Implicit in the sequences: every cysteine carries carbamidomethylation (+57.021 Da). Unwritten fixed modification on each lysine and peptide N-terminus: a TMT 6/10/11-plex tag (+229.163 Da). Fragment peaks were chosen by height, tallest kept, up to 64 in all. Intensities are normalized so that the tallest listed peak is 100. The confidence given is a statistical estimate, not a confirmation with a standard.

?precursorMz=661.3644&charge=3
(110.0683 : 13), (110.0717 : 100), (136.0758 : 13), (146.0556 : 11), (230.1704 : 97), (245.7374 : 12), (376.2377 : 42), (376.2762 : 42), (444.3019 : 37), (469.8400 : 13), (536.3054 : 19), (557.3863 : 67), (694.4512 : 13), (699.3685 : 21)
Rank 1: LTLHGLQQYYCK
Match confidence: 99%
Mods: only the fixed ones; Molecular formula: C85[13C]8H146N20[15N]2O23S; Calculated mass: 1981.0861 Da; Precursor mass error: -7.4 ppm; Intensity explained: 90%; Species: Danio rerio; Order not fixed by the main ion series: L1-T2, L6-Y9
Peak assignments:
- y1 +K, 376.28
- y2 +C, 536.31
- y3 +Y, 699.37
- b2 +LT, 444.30
- b3 +L, 557.39
- b4 +H, 694.45
- b5^2+ +G, 376.24
- immonium H, 110.07
- immonium Y, 136.08
- tag ion, 230.17

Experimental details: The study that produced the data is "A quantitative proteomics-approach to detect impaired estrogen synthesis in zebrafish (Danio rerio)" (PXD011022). In terms of species, the sample is from Danio rerio. Sample details: material: testis; time: 21 days exposure. Digestion: trypsin. These spectra were measured on Q Exactive.